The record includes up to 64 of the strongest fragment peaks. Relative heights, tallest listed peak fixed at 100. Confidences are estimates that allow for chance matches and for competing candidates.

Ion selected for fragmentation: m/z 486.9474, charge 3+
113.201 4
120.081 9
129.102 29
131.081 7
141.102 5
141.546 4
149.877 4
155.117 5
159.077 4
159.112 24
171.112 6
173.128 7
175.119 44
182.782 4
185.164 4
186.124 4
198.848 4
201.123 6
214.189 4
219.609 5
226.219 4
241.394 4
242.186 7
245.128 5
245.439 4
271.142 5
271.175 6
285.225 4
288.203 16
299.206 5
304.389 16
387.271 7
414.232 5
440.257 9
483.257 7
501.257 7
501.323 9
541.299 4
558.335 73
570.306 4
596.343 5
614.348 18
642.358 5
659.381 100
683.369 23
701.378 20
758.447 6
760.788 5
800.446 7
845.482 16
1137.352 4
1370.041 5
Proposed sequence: KGLDSISVTGNVLR
Match confidence: 99%
Modifications: none
Elemental formula: C62H111N19O21
Monoisotopic mass: 1457.8202 Da
Mass error: +0.1 ppm
Bond coverage: 11 of 13
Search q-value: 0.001
Precursor neutral mass: 1457.820 Da
Ions assigned: internal-TG-CO 131.081, b3-H2O^2+ 141.102, internal-TG 159.077, internal-GL 171.112, internal-SI-CO 173.128, y1 175.119, b2 186.124, internal-SI 201.123, y2-NH3 271.175, y2 288.203, b3 299.206, y3 387.271, b4 414.232, b5-H2O 483.257, b5 501.257, y5-NH3 541.299, y5 558.335, b6-H2O 596.343, b6 614.348, y6-NH3 642.358, y6 659.381, b7-H2O 683.369, b7 701.378, y7 758.447, b8 800.446, y8 845.482

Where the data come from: Derived from Prorocentrum donghaiense. Experimental condition: material: cells (field phytoplankton); setting: coastal sea, dinoflagellate bloom area; extract: tryptic peptides, high-pH reversed-phase fraction. The proteins underwent trypsin digestion. Instrument: Q Exactive HF (fragmentation by HCD).